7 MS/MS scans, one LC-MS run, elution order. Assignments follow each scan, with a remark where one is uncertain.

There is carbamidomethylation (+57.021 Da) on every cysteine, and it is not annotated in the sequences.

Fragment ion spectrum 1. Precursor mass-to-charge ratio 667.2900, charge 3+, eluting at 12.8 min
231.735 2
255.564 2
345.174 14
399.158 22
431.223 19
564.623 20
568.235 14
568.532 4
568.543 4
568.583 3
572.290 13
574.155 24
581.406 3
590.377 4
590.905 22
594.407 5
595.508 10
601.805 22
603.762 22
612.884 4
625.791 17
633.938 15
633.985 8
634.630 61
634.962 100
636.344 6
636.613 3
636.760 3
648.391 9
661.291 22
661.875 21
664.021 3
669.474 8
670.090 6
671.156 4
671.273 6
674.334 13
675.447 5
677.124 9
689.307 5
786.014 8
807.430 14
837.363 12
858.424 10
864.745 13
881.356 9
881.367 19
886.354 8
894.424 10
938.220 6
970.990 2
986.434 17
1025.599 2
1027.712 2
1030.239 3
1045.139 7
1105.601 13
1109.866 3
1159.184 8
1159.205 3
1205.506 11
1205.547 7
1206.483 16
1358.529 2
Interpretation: TKDPTHDVKT[Phospho]PNT[Phospho]ETR
Confidence: low, 40%
Not ruled out: TKDPTHDVKT[Phospho]PNTET[Phospho]R - very low, 35%; something else - very low, 25%
Localization is not certain.
Matched peaks (best match):
231.735 2 unassigned
255.564 2 unassigned
345.174 14 b3
399.158 22 y6++
431.223 19 unassigned
564.623 20 unassigned
568.235 14 unassigned
568.532 4 unassigned
568.543 4 unassigned
568.583 3 unassigned
572.290 13 unassigned
574.155 24 unassigned
581.406 3 unassigned
590.377 4 unassigned
590.905 22 y14+++
594.407 5 unassigned
595.508 10 unassigned
601.805 22 b11-H3PO4++
603.762 22 unassigned
612.884 4 unassigned
625.791 17 unassigned
633.938 15 unassigned
633.985 8 unassigned
634.630 61 p-H3PO4+++
634.962 100 p-H3PO4+++ isotope
636.344 6 unassigned
636.613 3 unassigned
636.760 3 unassigned
648.391 9 unassigned
661.291 22 p-H2O+++
661.875 21 unassigned
664.021 3 unassigned
669.474 8 unassigned
670.090 6 unassigned
671.156 4 unassigned
671.273 6 unassigned
674.334 13 unassigned
675.447 5 unassigned
677.124 9 unassigned
689.307 5 unassigned
786.014 8 unassigned
807.430 14 unassigned
837.363 12 unassigned
858.424 10 unassigned
864.745 13 unassigned
881.356 9 unassigned
881.367 19 unassigned
886.354 8 unassigned
894.424 10 b8
938.220 6 unassigned
970.990 2 unassigned
986.434 17 unassigned
1025.599 2 unassigned
1027.712 2 unassigned
1030.239 3 unassigned
1045.139 7 unassigned
1105.601 13 unassigned
1109.866 3 unassigned
1159.184 8 unassigned
1159.205 3 unassigned
1205.506 11 y9
1205.547 7 unassigned
1206.483 16 unassigned
1358.529 2 unassigned

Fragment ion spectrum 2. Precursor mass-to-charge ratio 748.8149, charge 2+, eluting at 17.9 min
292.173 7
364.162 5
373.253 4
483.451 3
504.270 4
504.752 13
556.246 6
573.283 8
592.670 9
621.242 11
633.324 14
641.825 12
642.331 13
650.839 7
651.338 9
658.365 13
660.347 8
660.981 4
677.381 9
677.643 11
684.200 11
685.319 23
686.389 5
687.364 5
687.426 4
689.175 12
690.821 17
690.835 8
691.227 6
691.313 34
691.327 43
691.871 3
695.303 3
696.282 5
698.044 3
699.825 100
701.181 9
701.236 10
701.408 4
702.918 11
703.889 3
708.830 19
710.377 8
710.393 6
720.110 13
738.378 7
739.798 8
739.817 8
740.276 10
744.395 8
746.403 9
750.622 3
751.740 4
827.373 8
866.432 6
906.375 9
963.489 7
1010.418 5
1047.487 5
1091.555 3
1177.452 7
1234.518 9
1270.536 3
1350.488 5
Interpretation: RYPS[Phospho]S[Phospho]ISSSPQK
Confidence: low, 45%
Not ruled out: RY[Phospho]PSS[Phospho]ISSSPQK - very low, 10%; RY[Phospho]PS[Phospho]SISSSPQK - very low, 10%; RYPSS[Phospho]ISSS[Phospho]PQK - very low, 5%; something else - very low, 30%
Localization is not certain.
Matched peaks (best match):
292.173 7 a2
364.162 5 unassigned
373.253 4 unassigned
483.451 3 unassigned
504.270 4 unassigned
504.752 13 unassigned
556.246 6 unassigned
573.283 8 unassigned
592.670 9 unassigned
621.242 11 unassigned
633.324 14 y6
641.825 12 unassigned
642.331 13 unassigned
650.839 7 unassigned
651.338 9 unassigned
658.365 13 unassigned
660.347 8 unassigned
660.981 4 unassigned
677.381 9 unassigned
677.643 11 unassigned
684.200 11 unassigned
685.319 23 unassigned
686.389 5 unassigned
687.364 5 unassigned
687.426 4 unassigned
689.175 12 unassigned
690.821 17 unassigned
690.835 8 unassigned
691.227 6 unassigned
691.313 34 unassigned
691.327 43 unassigned
691.871 3 unassigned
695.303 3 unassigned
696.282 5 unassigned
698.044 3 unassigned
699.825 100 p-H3PO4++
701.181 9 unassigned
701.236 10 unassigned
701.408 4 unassigned
702.918 11 unassigned
703.889 3 unassigned
708.830 19 unassigned
710.377 8 unassigned
710.393 6 unassigned
720.110 13 unassigned
738.378 7 unassigned
739.798 8 p-H2O++
739.817 8 unassigned
740.276 10 unassigned
744.395 8 unassigned
746.403 9 y7
750.622 3 unassigned
751.740 4 unassigned
827.373 8 unassigned
866.432 6 unassigned
906.375 9 unassigned
963.489 7 unassigned
1010.418 5 unassigned
1047.487 5 unassigned
1091.555 3 unassigned
1177.452 7 y10
1234.518 9 unassigned
1270.536 3 unassigned
1350.488 5 b11

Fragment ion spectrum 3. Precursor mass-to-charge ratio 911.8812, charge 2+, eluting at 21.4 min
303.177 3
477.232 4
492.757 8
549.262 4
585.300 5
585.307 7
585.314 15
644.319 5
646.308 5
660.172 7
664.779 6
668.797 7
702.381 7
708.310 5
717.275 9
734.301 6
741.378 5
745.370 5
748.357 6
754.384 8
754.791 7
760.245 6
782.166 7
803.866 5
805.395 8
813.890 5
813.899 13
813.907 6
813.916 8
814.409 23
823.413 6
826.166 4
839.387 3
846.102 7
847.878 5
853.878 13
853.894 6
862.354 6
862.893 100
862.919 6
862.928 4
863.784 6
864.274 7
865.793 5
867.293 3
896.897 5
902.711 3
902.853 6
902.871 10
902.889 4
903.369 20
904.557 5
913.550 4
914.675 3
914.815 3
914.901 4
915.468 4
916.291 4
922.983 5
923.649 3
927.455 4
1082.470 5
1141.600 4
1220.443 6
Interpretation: FLESPS[Phospho]RSSS[Phospho]PANQR
Confidence: very low, 35%
Not ruled out: FLESPS[Phospho]RS[Phospho]SSPANQR - very low, 10%; FLES[Phospho]PSRSSS[Phospho]PANQR - very low, 10%; FLESPSRS[Phospho]SS[Phospho]PANQR - very low, 10%; something else - very low, 35%
Localization is not certain.
Matched peaks (best match):
303.177 3 y2
477.232 4 b4
492.757 8 unassigned
549.262 4 unassigned
585.300 5 unassigned
585.307 7 y5
585.314 15 unassigned
644.319 5 unassigned
646.308 5 unassigned
660.172 7 unassigned
664.779 6 unassigned
668.797 7 unassigned
702.381 7 unassigned
708.310 5 unassigned
717.275 9 y12++
734.301 6 y6-H2O
741.378 5 unassigned
745.370 5 unassigned
748.357 6 unassigned
754.384 8 unassigned
754.791 7 unassigned
760.245 6 unassigned
782.166 7 unassigned
803.866 5 unassigned
805.395 8 unassigned
813.890 5 unassigned
813.899 13 unassigned
813.907 6 unassigned
813.916 8 unassigned
814.409 23 unassigned
823.413 6 unassigned
826.166 4 unassigned
839.387 3 unassigned
846.102 7 unassigned
847.878 5 unassigned
853.878 13 unassigned
853.894 6 unassigned
862.354 6 unassigned
862.893 100 p-H3PO4++
862.919 6 unassigned
862.928 4 unassigned
863.784 6 unassigned
864.274 7 unassigned
865.793 5 unassigned
867.293 3 unassigned
896.897 5 unassigned
902.711 3 unassigned
902.853 6 unassigned
902.871 10 p-H2O++
902.889 4 unassigned
903.369 20 p-NH3++
904.557 5 unassigned
913.550 4 unassigned
914.675 3 unassigned
914.815 3 unassigned
914.901 4 unassigned
915.468 4 unassigned
916.291 4 unassigned
922.983 5 unassigned
923.649 3 unassigned
927.455 4 unassigned
1082.470 5 y9
1141.600 4 unassigned
1220.443 6 b10-H2O

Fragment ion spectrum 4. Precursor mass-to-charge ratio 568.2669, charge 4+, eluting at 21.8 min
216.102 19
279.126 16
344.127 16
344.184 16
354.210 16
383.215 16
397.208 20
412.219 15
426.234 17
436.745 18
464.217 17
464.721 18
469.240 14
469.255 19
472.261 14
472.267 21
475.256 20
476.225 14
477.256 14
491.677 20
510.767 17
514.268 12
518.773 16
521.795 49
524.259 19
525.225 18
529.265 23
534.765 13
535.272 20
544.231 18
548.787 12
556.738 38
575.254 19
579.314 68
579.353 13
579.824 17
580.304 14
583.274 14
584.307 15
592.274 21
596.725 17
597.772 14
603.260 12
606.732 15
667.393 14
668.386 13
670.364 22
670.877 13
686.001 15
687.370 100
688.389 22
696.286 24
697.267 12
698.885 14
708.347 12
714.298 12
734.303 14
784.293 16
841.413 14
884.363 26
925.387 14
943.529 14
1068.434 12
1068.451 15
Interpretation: ESKEEETS[Phospho]IDVAGKPNEVTK
Confidence: medium, 75%
Not ruled out: ESKEEET[Phospho]SIDVAGKPNEVTK - very low, 10%; something else - very low, 15%
Localization is not certain.
Source protein: Monocarboxylate transporter 1 (SLC16A1, P53985); Organism: Homo sapiens
Matched peaks (best match):
216.102 19 unassigned
279.126 16 unassigned
344.127 16 unassigned
344.184 16 y6++
354.210 16 unassigned
383.215 16 unassigned
397.208 20 unassigned
412.219 15 unassigned
426.234 17 unassigned
436.745 18 y8++
464.217 17 unassigned
464.721 18 unassigned
469.240 14 int KPNE
469.255 19 unassigned
472.261 14 unassigned
472.267 21 y9++
475.256 20 unassigned
476.225 14 unassigned
477.256 14 unassigned
491.677 20 b8-H2O++
510.767 17 unassigned
514.268 12 unassigned
518.773 16 unassigned
521.795 49 y10++
524.259 19 unassigned
525.225 18 unassigned
529.265 23 unassigned
534.765 13 unassigned
535.272 20 unassigned
544.231 18 unassigned
548.787 12 unassigned
556.738 38 unassigned
575.254 19 unassigned
579.314 68 y11++
579.353 13 unassigned
579.824 17 unassigned
580.304 14 unassigned
583.274 14 unassigned
584.307 15 unassigned
592.274 21 unassigned
596.725 17 unassigned
597.772 14 unassigned
603.260 12 b5
606.732 15 unassigned
667.393 14 unassigned
668.386 13 unassigned
670.364 22 y13-H3PO4++
670.877 13 unassigned
686.001 15 unassigned
687.370 100 y6
688.389 22 unassigned
696.286 24 unassigned
697.267 12 unassigned
698.885 14 unassigned
708.347 12 unassigned
714.298 12 b6-H2O
734.303 14 unassigned
784.293 16 unassigned
841.413 14 unassigned
884.363 26 unassigned
925.387 14 unassigned
943.529 14 y9
1068.434 12 unassigned
1068.451 15 unassigned

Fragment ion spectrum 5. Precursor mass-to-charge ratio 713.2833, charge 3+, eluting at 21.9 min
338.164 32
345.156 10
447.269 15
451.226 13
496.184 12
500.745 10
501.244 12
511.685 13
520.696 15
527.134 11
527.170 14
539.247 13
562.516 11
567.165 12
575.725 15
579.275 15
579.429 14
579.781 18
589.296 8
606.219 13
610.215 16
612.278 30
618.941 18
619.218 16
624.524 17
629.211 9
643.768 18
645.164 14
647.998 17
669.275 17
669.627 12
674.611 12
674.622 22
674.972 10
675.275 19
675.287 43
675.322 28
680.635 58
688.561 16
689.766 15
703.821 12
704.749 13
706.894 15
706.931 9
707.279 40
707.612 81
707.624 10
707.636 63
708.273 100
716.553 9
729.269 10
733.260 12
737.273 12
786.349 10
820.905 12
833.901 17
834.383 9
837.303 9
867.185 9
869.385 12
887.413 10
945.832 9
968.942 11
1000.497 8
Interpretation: QNCS[Phospho]QHESSPDISHFER
Confidence: very low, 30%
Not ruled out: QNCSQHES[Phospho]SPDISHFER - very low, 25%; QNCSQHESS[Phospho]PDISHFER - very low, 20%; something else - very low, 25%
Localization is not certain.
Matched peaks (best match):
338.164 32 y5++
345.156 10 unassigned
447.269 15 unassigned
451.226 13 y3
496.184 12 unassigned
500.745 10 y8++
501.244 12 y8++ isotope
511.685 13 unassigned
520.696 15 b9-H3PO4++
527.134 11 unassigned
527.170 14 unassigned
539.247 13 unassigned
562.516 11 unassigned
567.165 12 unassigned
575.725 15 unassigned
579.275 15 y10-NH3++
579.429 14 unassigned
579.781 18 y10-NH3++ isotope
589.296 8 unassigned
606.219 13 unassigned
610.215 16 unassigned
612.278 30 unassigned
618.941 18 unassigned
619.218 16 unassigned
624.524 17 unassigned
629.211 9 unassigned
643.768 18 unassigned
645.164 14 unassigned
647.998 17 unassigned
669.275 17 unassigned
669.627 12 unassigned
674.611 12 unassigned
674.622 22 unassigned
674.972 10 unassigned
675.275 19 unassigned
675.287 43 unassigned
675.322 28 y5
680.635 58 p-H3PO4+++
688.561 16 unassigned
689.766 15 unassigned
703.821 12 unassigned
704.749 13 unassigned
706.894 15 unassigned
706.931 9 unassigned
707.279 40 p-H2O+++
707.612 81 p-NH3+++
707.624 10 unassigned
707.636 63 unassigned
708.273 100 unassigned
716.553 9 unassigned
729.269 10 unassigned
733.260 12 unassigned
737.273 12 b6-H3PO4
786.349 10 unassigned
820.905 12 unassigned
833.901 17 unassigned
834.383 9 unassigned
837.303 9 unassigned
867.185 9 unassigned
869.385 12 unassigned
887.413 10 unassigned
945.832 9 unassigned
968.942 11 unassigned
1000.497 8 y8

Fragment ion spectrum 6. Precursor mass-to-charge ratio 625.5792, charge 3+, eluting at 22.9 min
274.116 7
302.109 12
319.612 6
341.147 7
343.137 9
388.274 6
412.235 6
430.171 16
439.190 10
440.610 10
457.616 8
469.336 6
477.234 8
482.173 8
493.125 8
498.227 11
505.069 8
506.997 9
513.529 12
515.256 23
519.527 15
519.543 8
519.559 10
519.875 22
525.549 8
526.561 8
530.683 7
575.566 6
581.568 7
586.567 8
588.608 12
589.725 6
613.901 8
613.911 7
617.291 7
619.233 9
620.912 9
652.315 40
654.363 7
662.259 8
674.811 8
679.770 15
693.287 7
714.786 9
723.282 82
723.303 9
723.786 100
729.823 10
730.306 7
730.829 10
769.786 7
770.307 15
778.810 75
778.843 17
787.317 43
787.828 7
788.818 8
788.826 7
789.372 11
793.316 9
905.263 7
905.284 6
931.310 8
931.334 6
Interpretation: DWQSYY[Phospho]YHHPQDR
Confidence: low, 60%
Not ruled out: DWQSY[Phospho]YYHHPQDR - very low, 25%; DWQSYYY[Phospho]HHPQDR - very low, 15%
Localization is not certain.
Source protein: Heterogeneous nuclear ribonucleoprotein U-like protein 2 (HNRNPUL2, Q1KMD3); Organism: Homo sapiens
Matched peaks (best match):
274.116 7 a2
302.109 12 b2
319.612 6 unassigned
341.147 7 int PQD
343.137 9 unassigned
388.274 6 unassigned
412.235 6 unassigned
430.171 16 b3
439.190 10 unassigned
440.610 10 unassigned
457.616 8 unassigned
469.336 6 unassigned
477.234 8 unassigned
482.173 8 unassigned
493.125 8 unassigned
498.227 11 y4-NH3
505.069 8 unassigned
506.997 9 unassigned
513.529 12 unassigned
515.256 23 y4
519.527 15 unassigned
519.543 8 unassigned
519.559 10 unassigned
519.875 22 unassigned
525.549 8 unassigned
526.561 8 unassigned
530.683 7 unassigned
575.566 6 unassigned
581.568 7 unassigned
586.567 8 unassigned
588.608 12 unassigned
589.725 6 y8-NH3++
613.901 8 unassigned
613.911 7 unassigned
617.291 7 unassigned
619.233 9 unassigned
620.912 9 unassigned
652.315 40 y5
654.363 7 unassigned
662.259 8 b5-H2O
674.811 8 unassigned
679.770 15 y9++
693.287 7 unassigned
714.786 9 unassigned
723.282 82 y10++
723.303 9 unassigned
723.786 100 y10++ isotope
729.823 10 unassigned
730.306 7 unassigned
730.829 10 unassigned
769.786 7 unassigned
770.307 15 unassigned
778.810 75 unassigned
778.843 17 unassigned
787.317 43 y11++
787.828 7 unassigned
788.818 8 unassigned
788.826 7 unassigned
789.372 11 y6
793.316 9 unassigned
905.263 7 unassigned
905.284 6 b6-H2O
931.310 8 unassigned
931.334 6 unassigned

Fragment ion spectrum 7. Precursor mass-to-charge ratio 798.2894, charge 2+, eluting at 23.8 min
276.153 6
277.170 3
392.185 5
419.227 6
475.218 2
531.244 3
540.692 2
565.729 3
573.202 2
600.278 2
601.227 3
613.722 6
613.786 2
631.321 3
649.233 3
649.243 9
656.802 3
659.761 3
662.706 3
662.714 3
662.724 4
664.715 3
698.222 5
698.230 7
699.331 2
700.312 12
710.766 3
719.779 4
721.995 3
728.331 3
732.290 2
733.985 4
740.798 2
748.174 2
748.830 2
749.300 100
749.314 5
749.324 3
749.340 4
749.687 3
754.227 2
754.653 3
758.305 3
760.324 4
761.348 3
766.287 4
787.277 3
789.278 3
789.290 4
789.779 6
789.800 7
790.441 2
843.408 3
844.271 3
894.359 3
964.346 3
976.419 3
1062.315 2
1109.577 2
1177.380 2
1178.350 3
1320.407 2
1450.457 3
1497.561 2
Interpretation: SLAFDS[Phospho]EHS[Phospho]ADEK
Confidence: high, 99%
Monoisotopic mass: 1594.5590 Da; Share of listed intensity explained: 50%; Source protein: Histone-lysine N-methyltransferase, H3 lysine-36 specific (NSD1, Q96L73); Organism: Homo sapiens
Matched peaks:
276.153 6 y2
277.170 3 unassigned
392.185 5 unassigned
419.227 6 b4
475.218 2 unassigned
531.244 3 y5-H3PO4
540.692 2 unassigned
565.729 3 unassigned
573.202 2 unassigned
600.278 2 unassigned
601.227 3 unassigned
613.722 6 y10-H3PO4++
613.786 2 unassigned
631.321 3 unassigned
649.233 3 unassigned
649.243 9 y11-H3PO4++
656.802 3 unassigned
659.761 3 unassigned
662.706 3 unassigned
662.714 3 y10++
662.724 4 unassigned
664.715 3 unassigned
698.222 5 unassigned
698.230 7 y11++
699.331 2 unassigned
700.312 12 unassigned
710.766 3 unassigned
719.779 4 unassigned
721.995 3 unassigned
728.331 3 unassigned
732.290 2 unassigned
733.985 4 unassigned
740.798 2 unassigned
748.174 2 unassigned
748.830 2 unassigned
749.300 100 p-H3PO4++
749.314 5 unassigned
749.324 3 unassigned
749.340 4 unassigned
749.687 3 unassigned
754.227 2 unassigned
754.653 3 unassigned
758.305 3 unassigned
760.324 4 unassigned
761.348 3 unassigned
766.287 4 y6
787.277 3 unassigned
789.278 3 p-H2O++
789.290 4 unassigned
789.779 6 p-NH3++
789.800 7 unassigned
790.441 2 unassigned
843.408 3 unassigned
844.271 3 unassigned
894.359 3 unassigned
964.346 3 y8-H3PO4
976.419 3 unassigned
1062.315 2 y8
1109.577 2 unassigned
1177.380 2 unassigned
1178.350 3 unassigned
1320.407 2 b11
1450.457 3 unassigned
1497.561 2 unassigned

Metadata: Sample source (organism): Homo sapiens. HEK293T cells expressing GFP-fused SRC kinase domain variants were compared with GFP-only control cells. Phosphopeptides were enriched and analysed by phosphoproteomics to study the effects of the variants. Conditions of this sample: strain: HEK293T; material: cell lysate; extract: TiO2 phosphopeptide enrichment. The sample was digested using trypsin.